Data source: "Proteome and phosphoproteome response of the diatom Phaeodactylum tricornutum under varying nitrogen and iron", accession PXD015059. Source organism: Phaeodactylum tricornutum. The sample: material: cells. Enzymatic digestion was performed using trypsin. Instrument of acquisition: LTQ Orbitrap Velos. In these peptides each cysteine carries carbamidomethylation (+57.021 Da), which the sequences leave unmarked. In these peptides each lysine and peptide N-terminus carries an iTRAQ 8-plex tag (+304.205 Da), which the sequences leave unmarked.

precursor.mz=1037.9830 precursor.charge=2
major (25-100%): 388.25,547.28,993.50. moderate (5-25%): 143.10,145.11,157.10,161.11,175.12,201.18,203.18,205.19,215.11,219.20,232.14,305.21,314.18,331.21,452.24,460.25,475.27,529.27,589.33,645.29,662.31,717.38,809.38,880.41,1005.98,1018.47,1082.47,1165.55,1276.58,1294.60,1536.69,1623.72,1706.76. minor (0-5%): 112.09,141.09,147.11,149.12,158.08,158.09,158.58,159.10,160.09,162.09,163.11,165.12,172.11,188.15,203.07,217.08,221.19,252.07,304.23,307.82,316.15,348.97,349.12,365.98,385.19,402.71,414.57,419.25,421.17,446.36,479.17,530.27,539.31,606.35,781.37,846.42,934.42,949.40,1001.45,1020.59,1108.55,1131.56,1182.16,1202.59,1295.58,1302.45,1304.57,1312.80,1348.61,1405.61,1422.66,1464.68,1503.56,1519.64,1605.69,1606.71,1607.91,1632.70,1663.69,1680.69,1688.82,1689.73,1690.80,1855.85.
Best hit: M[Oxidation]SNQEGDLAFDSQ[Deamidated]VGR 99%
Mods: oxidation on M1 and deamidation on Q13
Monoisotopic mass: 2073.9580 Da
Share of listed intensity explained: 60%
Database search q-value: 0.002
From protein: RNA helicase (PHATRDRAFT_27821, B7G0R3)
Protein positions: 665-680
Order not fixed by the main ion series: G6-D7
Fragment matches: 547.28: y5; 993.50: y9; 331.21: y3; 175.12: y1; 1165.55: y11; 1623.72: y15; 662.31: y6; 880.41: y8; 452.24: b1; 232.14: y2; 1005.98: precursor-CH4SO 2+; 1294.60: y12; 809.38: y7; 215.11: y2-NH3; 1536.69: y14; 589.33: b3-CH4SO; 314.18: y3-NH3; 1082.47: b7; 645.29: y6-NH3; 157.10: int VG; 1276.58: y12-H2O; 529.27: y5-H2O; 460.25: y4; 1422.66: y13; 1405.61: y13-NH3; 158.09: y1-NH3; 1202.59: b9-CH4SO; 217.08: int SQ[Deamidated]; 1606.71: y15-NH3; 112.09: immonium R-NH3; 1131.56: b8-CH4SO; 846.42: b5-CH4SO; 1605.69: y15-H2O; 316.15: int SQ[Deamidated]V; 479.17: int FDSQ[Deamidated]; 781.37: b4; 421.17: int AFDS